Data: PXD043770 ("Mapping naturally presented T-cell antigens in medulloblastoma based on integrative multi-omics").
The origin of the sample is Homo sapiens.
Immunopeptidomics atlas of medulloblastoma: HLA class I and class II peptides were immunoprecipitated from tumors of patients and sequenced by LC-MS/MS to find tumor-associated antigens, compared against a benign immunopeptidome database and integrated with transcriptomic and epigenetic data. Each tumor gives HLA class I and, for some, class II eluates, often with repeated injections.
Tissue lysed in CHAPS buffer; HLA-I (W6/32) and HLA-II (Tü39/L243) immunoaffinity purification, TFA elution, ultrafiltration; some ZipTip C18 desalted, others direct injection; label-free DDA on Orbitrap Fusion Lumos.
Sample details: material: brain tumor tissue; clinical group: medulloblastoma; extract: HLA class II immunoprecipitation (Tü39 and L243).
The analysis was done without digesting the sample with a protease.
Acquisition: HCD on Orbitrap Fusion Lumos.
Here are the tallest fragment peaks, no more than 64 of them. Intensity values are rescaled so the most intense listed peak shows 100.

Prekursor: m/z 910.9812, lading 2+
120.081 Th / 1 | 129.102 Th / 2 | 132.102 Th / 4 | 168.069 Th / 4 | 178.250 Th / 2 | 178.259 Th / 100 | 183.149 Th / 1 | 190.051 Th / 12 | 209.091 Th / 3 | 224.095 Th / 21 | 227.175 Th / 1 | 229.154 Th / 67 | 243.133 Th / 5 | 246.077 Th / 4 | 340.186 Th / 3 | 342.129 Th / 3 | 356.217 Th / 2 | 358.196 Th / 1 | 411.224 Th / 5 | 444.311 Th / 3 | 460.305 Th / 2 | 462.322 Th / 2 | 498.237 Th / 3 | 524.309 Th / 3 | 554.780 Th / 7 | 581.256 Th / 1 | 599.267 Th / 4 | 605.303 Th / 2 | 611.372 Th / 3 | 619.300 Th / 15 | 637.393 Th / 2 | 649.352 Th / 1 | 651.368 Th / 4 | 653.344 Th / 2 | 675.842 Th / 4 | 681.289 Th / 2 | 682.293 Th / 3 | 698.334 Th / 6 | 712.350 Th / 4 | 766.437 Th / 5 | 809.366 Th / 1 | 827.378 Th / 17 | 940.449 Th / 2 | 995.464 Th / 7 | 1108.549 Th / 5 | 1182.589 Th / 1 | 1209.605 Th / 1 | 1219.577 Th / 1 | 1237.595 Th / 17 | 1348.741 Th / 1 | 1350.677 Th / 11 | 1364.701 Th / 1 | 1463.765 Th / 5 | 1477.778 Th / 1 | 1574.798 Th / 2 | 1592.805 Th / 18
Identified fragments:
* 132.10 = y1
* 227.18 = LL internal
* 229.15 = y2
* 243.13 = LE internal
* 340.19 = y3-H2O
* 342.13 = b3
* 356.22 = LEL internal
* 358.20 = y3
* 411.22 = EPAL internal
* 498.24 = b9(2+)
* 524.31 = PALEL internal
* 554.78 = b10(2+)
* 581.26 = b5-H2O
* 599.27 = b5
* 619.30 = b11(2+)
* 637.39 = PALELL internal
* 675.84 = b12(2+)
* 698.33 = b6
* 712.35 = PEKEVE internal
* 809.37 = b7-H2O
* 827.38 = b7
* 995.46 = b9
* 1108.55 = b10
* 1209.61 = a11
* 1219.58 = b11-H2O
* 1237.60 = b11
* 1350.68 = b12
* 1463.77 = b13
* 1574.80 = b14-H2O
* 1592.81 = b14
Candidate: DPEKEVEPALELLEPI (prob. 99%)
Modifications: none | Formula: C82H133N17O29 | Theoretical neutral mass: 1819.9455 Da | Precursor error: +1.3 ppm | Backbone bonds with an ion: 11 of 15 | Taxon: Homo sapiens